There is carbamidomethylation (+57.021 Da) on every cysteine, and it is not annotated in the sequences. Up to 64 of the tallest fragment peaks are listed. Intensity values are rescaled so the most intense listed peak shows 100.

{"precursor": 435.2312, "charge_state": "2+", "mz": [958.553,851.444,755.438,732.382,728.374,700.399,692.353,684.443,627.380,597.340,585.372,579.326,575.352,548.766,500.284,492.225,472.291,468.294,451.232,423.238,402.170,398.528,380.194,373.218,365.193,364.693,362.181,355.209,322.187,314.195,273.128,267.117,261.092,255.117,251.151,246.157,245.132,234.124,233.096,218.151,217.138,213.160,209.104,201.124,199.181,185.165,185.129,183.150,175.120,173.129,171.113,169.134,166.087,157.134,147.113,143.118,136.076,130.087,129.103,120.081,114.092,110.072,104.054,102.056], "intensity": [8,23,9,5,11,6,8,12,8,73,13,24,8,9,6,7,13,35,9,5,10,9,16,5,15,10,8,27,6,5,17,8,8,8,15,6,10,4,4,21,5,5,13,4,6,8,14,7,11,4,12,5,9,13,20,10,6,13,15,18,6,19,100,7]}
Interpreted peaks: y1 (147.113), y2 (218.151), y3 (355.209), y4 (468.294), y5 (597.340), y6 (728.374), y6 2+ (364.693), b2 (273.128), b3 (402.170), b6 2+ (362.181), y1-H2O (129.103), y1-NH3 (130.087), y2-NH3 (201.124), y5-H2O (579.326), b2-H2O (255.117), a1 (114.092), a2 (245.132), internal HA (209.104), internal ME-CO (233.096), internal LH (251.151), internal ME (261.092), internal LHA (322.187), internal ELH (380.194), internal ELHA (451.232), imm(E) (102.056), imm(M) (104.054), imm(H) (110.072)
Potential peptides: {"[Formyl]-LMELHAK": "moderate, 75%"}
Precursor neutral mass: 868.448 Da

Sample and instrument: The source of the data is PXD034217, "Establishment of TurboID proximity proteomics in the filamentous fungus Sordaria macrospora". Source organism: Sordaria macrospora. Recorded for this sample: material: mycelium; medium: Sordaria Westergaard's medium with 50 nM biotin and 40 mg/L arginine; time: 4 days growth; treatment: biotin boost 10 µM, 30 min; extract: biotin affinity purification (Strep-Tactin). The proteins were cleaved with trypsin. Instrument for these spectra: Q Exactive HF. The software merged each recognised isotope cluster into one peak at charge 1.